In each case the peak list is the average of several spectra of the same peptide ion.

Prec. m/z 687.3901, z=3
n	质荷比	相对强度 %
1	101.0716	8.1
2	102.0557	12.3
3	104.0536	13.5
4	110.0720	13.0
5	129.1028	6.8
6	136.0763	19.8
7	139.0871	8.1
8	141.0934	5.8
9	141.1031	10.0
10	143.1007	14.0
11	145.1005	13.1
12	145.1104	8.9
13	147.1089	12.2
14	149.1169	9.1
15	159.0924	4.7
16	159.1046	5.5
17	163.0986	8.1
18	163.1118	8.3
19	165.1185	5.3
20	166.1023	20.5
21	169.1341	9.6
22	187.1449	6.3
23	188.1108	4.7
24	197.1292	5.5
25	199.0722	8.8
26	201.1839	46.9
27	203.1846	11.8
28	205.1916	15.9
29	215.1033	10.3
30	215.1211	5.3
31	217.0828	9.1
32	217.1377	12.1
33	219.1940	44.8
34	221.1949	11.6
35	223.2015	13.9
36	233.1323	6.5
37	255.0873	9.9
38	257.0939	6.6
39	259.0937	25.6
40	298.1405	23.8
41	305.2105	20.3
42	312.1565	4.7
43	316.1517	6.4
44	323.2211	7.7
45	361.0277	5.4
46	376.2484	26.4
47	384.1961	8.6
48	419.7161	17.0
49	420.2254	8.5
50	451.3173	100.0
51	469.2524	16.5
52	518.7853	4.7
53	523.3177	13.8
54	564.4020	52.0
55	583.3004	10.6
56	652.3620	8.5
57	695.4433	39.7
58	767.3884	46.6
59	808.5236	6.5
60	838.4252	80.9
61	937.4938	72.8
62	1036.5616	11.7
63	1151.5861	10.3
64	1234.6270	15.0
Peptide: [iTRAQ8plex]-AFEDAVVDTLMIK[iTRAQ8plex] - firm, 99%
Chemical formula: C79[13C]14H154N20[15N]2O27S
Theoretical neutral mass: 2059.1485 Da
Explained intensity: 54%
From protein: tRNA N6-adenosine threonylcarbamoyltransferase (tsaD, P05852)
Protein's organism: Escherichia coli
Fragment annotation: immonium E 102.0557 | immonium M 104.0536 | int(DT-H2O) 199.0722 | int(VD) 215.1033 | int(DT) 217.0828 | int(VDT-H2O) 298.1405 | intact tag 305.2105 | int(VDT) 316.1517 | b1 376.2484 | y1 451.3173 | b2 523.3177 | y2 564.4020 | b3 652.3620 | y3 695.4433 | b4 767.3884 | y4 808.5236 | b5 838.4252 | b6 937.4938 | b7 1036.5616 | b8 1151.5861 | b9-H2O 1234.6270

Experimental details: organism=Escherichia coli. Fragmentation technique: HCD.